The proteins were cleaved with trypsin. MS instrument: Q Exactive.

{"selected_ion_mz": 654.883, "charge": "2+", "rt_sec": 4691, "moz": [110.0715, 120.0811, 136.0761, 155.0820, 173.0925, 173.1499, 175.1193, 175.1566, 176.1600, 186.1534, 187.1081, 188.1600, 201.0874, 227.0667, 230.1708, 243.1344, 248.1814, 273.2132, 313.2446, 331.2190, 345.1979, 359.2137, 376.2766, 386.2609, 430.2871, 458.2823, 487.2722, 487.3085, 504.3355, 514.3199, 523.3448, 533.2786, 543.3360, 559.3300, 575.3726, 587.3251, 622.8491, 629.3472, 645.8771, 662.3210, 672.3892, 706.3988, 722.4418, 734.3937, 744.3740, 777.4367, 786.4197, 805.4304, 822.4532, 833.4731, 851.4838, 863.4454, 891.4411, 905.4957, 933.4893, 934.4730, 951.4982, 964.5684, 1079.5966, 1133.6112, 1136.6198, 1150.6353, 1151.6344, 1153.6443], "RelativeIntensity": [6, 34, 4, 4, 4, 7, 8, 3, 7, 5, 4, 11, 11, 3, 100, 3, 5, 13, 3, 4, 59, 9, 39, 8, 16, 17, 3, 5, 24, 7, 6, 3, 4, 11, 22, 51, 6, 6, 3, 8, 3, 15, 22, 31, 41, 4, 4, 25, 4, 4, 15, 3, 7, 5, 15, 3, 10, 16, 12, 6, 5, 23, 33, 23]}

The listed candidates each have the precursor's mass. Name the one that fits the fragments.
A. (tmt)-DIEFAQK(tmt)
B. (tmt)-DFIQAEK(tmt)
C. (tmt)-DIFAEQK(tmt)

Answer: A

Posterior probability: 0.99
Identified fragments:
| m/z | ion |
|---|---|
| 120.0811 | imm F |
| 230.1708 | intact tag |
| 243.1344 | internal-IE |
| 345.1979 | b(1) |
| 376.2766 | y(1) |
| 430.2871 | a(2) |
| 458.2823 | b(2) |
| 487.3085 | y(2)-NH3 |
| 504.3355 | y(2) |
| 559.3300 | a(3) |
| 575.3726 | y(3) |
| 587.3251 | b(3) |
| 645.8771 | precursor-H2O++ |
| 706.3988 | a(4) |
| 722.4418 | y(4) |
| 734.3937 | b(4) |
| 777.4367 | a(5) |
| 805.4304 | b(5) |
| 833.4731 | y(5)-H2O |
| 851.4838 | y(5) |
| 905.4957 | a(6) |
| 933.4893 | b(6) |
| 964.5684 | y(6) |